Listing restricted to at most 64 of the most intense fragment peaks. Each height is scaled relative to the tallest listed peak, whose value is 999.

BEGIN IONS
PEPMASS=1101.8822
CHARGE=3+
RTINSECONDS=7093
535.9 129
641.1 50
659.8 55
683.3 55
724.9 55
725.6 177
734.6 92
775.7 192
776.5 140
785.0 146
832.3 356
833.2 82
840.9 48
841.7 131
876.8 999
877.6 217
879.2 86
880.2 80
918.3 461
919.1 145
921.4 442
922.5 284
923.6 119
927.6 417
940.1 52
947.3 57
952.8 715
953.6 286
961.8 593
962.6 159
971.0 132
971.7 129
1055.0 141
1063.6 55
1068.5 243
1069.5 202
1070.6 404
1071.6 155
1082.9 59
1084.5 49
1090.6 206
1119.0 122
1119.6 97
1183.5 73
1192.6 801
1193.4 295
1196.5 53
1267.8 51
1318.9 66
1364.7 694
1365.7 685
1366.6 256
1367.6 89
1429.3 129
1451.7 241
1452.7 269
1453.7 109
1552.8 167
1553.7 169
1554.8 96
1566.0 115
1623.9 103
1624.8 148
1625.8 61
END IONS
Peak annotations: 535.9 b7²⁺, 641.1 b9²⁺, 840.9 b13²⁺, 876.8 b14²⁺, 918.3 b15-H2O²⁺, 921.4 y8, 922.5 y8 13C, 961.8 b16-H2O²⁺, 971.0 b16²⁺, 971.7 b6, 1055.0 b18²⁺, 1068.5 y9, 1069.5 y9 13C, 1070.6 b7, 1071.6 b7 13C, 1119.0 b19²⁺, 1192.6 b20²⁺, 1196.5 y10, 1364.7 y12, 1365.7 y12 13C, 1451.7 y13, 1452.7 y13 13C, 1552.8 y14, 1553.7 y14 13C, 1623.9 y15
Peptide: [TMTpro]-GEHTQNVPLSVTLATSPAQFPC[Carbamidomethyl]TDGTDR - 0.90
Modified residues: a TMTpro tag on the N-terminus and carbamidomethylation on C22 | Molecular formula: C134[13C]7H224N38[15N]2O49S | Monoisotopic mass: 3302.6162 Da | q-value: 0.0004 | Protein: Dual E2 ubiquitin-conjugating enzyme/E3 ubiquitin-protein ligase BIRC6 (BIRC6, Q9NR09) | Protein positions: 360-387 | Species: Homo sapiens | Neutral mass: 3302.625 Da

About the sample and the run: The sample was prepared from Homo sapiens. The sample: strain: HEK293A; material: cells; extract: streptavidin pulldown of biotinylated proteins; multiplexed conditions: Galphaq(Q209L)-TurboID, Galphaq(wild type)-TurboID, TurboID-CaaX control. Proteolytic enzyme: trypsin. Fragment spectra were generated by CID and measured on Orbitrap Fusion. Expect fragment mass errors of up to 0.5 m/z.